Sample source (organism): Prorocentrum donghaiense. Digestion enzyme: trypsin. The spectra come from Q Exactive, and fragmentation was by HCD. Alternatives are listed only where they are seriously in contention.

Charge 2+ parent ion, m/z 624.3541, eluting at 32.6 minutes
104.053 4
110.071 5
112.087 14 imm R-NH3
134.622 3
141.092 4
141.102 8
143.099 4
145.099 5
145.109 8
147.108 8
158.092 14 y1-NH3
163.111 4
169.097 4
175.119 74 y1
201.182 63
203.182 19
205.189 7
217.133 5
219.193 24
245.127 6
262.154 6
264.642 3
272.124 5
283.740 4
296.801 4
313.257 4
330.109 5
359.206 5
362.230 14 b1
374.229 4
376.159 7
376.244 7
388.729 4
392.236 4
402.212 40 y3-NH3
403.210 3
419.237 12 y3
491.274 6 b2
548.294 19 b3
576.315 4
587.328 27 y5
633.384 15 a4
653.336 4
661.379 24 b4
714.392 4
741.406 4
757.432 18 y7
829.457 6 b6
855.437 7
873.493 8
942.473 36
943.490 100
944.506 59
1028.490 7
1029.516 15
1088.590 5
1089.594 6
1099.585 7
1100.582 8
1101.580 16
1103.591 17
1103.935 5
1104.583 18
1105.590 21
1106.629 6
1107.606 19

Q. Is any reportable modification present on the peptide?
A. Yes, record an iTRAQ 8-plex tag on the N-terminus.

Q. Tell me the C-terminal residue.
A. R = arginine.

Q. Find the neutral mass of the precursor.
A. Multiplying (m/z − 1.00728) by 2 gives a neutral mass of 1246.694 Da.

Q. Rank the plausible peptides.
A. [iTRAQ8plex]-GEGLPAPFR (confidence 0.95)